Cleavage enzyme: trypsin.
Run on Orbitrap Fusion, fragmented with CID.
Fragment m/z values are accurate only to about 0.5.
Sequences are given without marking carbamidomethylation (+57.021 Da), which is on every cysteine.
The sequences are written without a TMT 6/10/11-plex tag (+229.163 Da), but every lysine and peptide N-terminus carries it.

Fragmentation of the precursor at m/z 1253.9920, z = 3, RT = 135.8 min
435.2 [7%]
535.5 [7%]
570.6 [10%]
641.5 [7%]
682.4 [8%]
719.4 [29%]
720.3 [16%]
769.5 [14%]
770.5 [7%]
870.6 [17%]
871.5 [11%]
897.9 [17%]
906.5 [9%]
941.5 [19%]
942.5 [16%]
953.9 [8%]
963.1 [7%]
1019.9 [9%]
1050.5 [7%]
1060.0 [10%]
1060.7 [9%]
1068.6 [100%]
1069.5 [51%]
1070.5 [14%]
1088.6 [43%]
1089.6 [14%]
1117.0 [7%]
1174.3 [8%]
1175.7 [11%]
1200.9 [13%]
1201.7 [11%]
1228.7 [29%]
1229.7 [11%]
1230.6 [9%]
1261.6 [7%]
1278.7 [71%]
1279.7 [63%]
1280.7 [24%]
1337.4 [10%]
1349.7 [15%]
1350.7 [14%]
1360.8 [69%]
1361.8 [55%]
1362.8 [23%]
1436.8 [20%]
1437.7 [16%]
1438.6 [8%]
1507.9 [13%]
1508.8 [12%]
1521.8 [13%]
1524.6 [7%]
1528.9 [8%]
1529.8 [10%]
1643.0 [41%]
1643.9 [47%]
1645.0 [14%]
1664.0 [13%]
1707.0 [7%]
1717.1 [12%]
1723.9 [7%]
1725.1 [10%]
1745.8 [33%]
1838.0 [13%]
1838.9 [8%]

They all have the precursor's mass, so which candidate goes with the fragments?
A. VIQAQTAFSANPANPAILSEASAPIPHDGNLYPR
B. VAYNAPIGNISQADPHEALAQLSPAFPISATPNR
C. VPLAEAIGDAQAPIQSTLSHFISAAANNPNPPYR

A, that is, VIQAQTAFSANPANPAILSEASAPIPHDGNLYPR.

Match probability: 99%
Identified fragments: 435.2 y3+ | 719.4 y6+ | 1068.6 y9+ | 1278.7 y11+ | 1349.7 y12+ | 1436.8 y13+ | 1507.9 y14+ | 1723.9 y16+ | 1060.0 y20++ | 1117.0 y21++ | 1200.9 y23++ | 570.6 b3+ | 641.5 b4+ | 769.5 b5+ | 870.6 b6+ | 941.5 b7+ | 1088.6 b8+ | 1175.7 b9+ | 1360.8 b11+ | 1528.9 b13+ | 1643.0 b14+ | 1261.6 y11-NH3+ | 1228.7 b10-H2O+ | 1060.7 a8+ | 720.3 y6+ 13C | 770.5 b5+ 13C | 871.5 b6+ 13C | 1069.5 y9+ 13C | 1089.6 b8+ 13C | 1279.7 y11+ 13C | 1350.7 y12+ 13C | 1361.8 b11+ 13C | 1437.7 y13+ 13C | 1508.8 y14+ 13C | 1529.8 b13+ 13C | 1643.9 b14+ 13C